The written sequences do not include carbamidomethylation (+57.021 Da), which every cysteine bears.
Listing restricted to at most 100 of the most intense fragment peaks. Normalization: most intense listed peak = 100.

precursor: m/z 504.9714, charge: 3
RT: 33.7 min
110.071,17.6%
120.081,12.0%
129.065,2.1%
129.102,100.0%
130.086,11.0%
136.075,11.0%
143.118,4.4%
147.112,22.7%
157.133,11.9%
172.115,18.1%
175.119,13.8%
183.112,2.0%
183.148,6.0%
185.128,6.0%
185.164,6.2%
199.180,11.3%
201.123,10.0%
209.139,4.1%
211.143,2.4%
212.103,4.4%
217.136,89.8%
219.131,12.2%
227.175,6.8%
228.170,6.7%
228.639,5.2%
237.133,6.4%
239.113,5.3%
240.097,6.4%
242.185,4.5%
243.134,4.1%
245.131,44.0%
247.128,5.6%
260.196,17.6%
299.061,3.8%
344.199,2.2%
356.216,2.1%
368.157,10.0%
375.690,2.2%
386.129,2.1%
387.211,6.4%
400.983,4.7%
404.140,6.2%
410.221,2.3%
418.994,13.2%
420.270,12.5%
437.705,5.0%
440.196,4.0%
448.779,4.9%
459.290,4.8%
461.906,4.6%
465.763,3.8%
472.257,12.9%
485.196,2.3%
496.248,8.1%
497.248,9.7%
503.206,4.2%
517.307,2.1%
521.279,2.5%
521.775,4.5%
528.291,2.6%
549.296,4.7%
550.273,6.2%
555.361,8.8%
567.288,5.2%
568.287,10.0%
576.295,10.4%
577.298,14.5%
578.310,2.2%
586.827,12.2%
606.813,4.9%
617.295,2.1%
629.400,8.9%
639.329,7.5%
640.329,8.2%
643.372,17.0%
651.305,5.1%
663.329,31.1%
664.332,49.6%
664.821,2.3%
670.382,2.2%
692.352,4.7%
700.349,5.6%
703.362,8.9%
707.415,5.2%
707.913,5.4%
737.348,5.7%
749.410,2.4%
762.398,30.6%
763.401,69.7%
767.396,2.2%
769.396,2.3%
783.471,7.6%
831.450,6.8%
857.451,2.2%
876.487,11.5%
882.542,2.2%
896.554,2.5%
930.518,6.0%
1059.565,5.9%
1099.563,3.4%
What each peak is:
147.11 y1+
260.20 y2+
459.29 y4+
703.36 y6+
831.45 y7+
930.52 y8+
465.76 y8++
1059.57 y9+
586.83 y10++
643.37 y11++
707.42 y12++
228.17 b2+
129.10 y1-H2O+
130.09 y1-NH3+
242.19 y2-H2O+
521.28 y9-H2O++
521.78 y9-NH3++
578.31 y10-NH3++
211.14 b2-NH3+
707.91 y12++ isotope
ID: VKIIEVKDEAQIK
Confidence in the match: 90%
Mods: none
Molecular formula: C68H121N17O21
Monoisotopic mass: 1511.8923 Da
Precursor mass error: +0.1 ppm
Explained intensity: 24%
Backbone bonds with an ion: 10 of 12
Neutral mass: 1511.892 Da
Probable second peptide in the scan: MLVSGSGDIK [z=2] - b2+ 245.13, b3+ 344.20, y6+ 576.30, y7+ 663.33, y8+ 762.40

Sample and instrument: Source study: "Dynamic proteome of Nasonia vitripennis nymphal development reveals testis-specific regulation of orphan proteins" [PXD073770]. The sample comes from Nasonia vitripennis. The proteins had been digested by trypsin. Analysis was carried out on Q Exactive HF.